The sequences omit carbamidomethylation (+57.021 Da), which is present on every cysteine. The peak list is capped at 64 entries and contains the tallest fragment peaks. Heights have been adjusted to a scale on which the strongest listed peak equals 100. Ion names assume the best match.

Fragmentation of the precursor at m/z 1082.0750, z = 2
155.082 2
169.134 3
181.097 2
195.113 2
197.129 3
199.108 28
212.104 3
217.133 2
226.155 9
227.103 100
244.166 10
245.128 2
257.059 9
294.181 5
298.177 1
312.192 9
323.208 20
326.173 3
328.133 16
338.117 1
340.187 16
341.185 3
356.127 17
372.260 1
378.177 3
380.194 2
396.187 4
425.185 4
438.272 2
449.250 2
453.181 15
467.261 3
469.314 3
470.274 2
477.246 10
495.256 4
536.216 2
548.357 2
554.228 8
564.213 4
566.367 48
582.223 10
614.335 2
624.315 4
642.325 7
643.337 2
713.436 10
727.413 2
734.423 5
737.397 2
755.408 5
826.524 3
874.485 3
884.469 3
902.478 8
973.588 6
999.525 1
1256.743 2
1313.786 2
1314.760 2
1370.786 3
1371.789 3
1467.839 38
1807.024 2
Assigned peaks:
m/z 244.166: y2 +PK
m/z 372.260: y3 +K
m/z 469.314: y4 +P
m/z 566.367: y5 +P
m/z 713.436: y6 +F
m/z 826.524: y7 +I
m/z 973.588: y8 +F
m/z 1256.743: y11 +PSV
m/z 1370.786: y13 +GG
m/z 1467.839: y14 +P
m/z 734.423: y14(2+)
m/z 1807.024: y17 +PEI
m/z 226.155: y2-H2O
m/z 212.104: PGG internal
m/z 294.181: PVP internal
m/z 323.208: PPK internal
m/z 326.173: VPE internal
m/z 340.187: PEI internal
m/z 341.185: GPSV internal
m/z 396.187: PGGPS internal
m/z 470.274: FPPK internal
m/z 495.256: PGGPSV internal
m/z 1371.789: y13+i
Candidate: CPVPEIPGGPSVFIFPPKPK
Match confidence: 99%
Mods: only the fixed ones | Explained intensity: 40% | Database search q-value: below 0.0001

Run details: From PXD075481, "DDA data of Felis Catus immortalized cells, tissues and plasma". Species sampled: Felis catus. The sample: material: brain tissue; health: healthy. Protein digestion was performed with trypsin. Fragmentation was carried out by HCD, with Q Exactive HF as the instrument.